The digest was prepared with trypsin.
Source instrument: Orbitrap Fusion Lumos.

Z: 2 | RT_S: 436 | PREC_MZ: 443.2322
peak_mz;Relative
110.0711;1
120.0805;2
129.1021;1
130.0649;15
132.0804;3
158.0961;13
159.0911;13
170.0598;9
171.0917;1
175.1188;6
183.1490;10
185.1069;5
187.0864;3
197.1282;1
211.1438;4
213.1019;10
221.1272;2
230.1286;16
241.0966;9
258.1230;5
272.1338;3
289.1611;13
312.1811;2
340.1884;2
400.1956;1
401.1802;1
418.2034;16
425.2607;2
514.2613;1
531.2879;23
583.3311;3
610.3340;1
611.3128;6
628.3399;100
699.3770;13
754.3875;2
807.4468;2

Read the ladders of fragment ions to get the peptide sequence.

The 2+ precursor ion, m/z 443.2322, has neutral mass 884.450 Da.

y series, reading in from the C-terminus, initial value water plus a proton (19.018):
y1 175.1188: +156.1010 = R
y2 289.1611: +114.0423 = N
y3 418.2034: +129.0423 = E
y4 531.2879: +113.0845 = L/I
y5 628.3399: +97.0520 = P
y6 699.3770: +71.0371 = A
Subtracting the last y ion from MH+: 186.08 = W

The matched peptide reads WAPLENR and has a calculated mass of 884.450 Da. Caveat: nothing in these steps tells L from I.

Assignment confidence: firm, 99%
Peak annotations: {"y1": 175.1188, "y2": 289.1611, "y3": 418.2034, "y4": 531.2879, "y5": 628.3399, "y6": 699.3770, "b2": 258.1230, "y2-NH3": 272.1338, "y3-H2O": 400.1956, "y3-NH3": 401.1802, "y4-NH3": 514.2613, "y5-H2O": 610.3340, "y5-NH3": 611.3128, "a2": 230.1286, "int PL-CO": 183.1490, "int PL": 211.1438, "int PLE": 340.1884, "imm W": 159.0911}